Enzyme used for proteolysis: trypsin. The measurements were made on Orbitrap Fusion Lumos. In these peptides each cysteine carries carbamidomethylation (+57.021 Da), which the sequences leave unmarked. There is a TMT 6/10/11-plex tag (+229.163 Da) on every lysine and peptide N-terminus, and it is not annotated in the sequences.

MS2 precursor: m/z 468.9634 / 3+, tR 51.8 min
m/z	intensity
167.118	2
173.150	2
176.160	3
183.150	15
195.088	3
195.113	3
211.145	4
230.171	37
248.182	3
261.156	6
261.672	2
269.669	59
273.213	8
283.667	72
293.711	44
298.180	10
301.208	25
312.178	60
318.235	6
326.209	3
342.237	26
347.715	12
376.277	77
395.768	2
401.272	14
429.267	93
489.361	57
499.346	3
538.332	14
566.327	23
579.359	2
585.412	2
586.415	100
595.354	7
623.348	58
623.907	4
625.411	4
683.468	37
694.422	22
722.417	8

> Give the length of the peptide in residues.
Residues: 9.

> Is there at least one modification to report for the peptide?
No, there is none to report.

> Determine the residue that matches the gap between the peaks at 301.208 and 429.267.
The match is glutamine (Q): gap 128.059, residue mass 128.059.

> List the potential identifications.
AQHGVPPLK, 0.99

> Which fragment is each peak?
internal-PP-CO at 167.118, internal-PL-CO at 183.150, internal-HG at 195.088, internal-PP at 195.113, internal-PL at 211.145, tag ion at 230.171, a1 at 273.213, b3++ at 283.667, y3++ at 293.711, b1 at 301.208, b4++ at 312.178, y7+++ at 326.209, y4++ at 342.237, y1 at 376.277, a2 at 401.272, b2 at 429.267, y2 at 489.361, a3 at 538.332, b3 at 566.327, y3 at 586.415, a4 at 595.354, b4 at 623.348, y4 at 683.468, a5 at 694.422, b5 at 722.417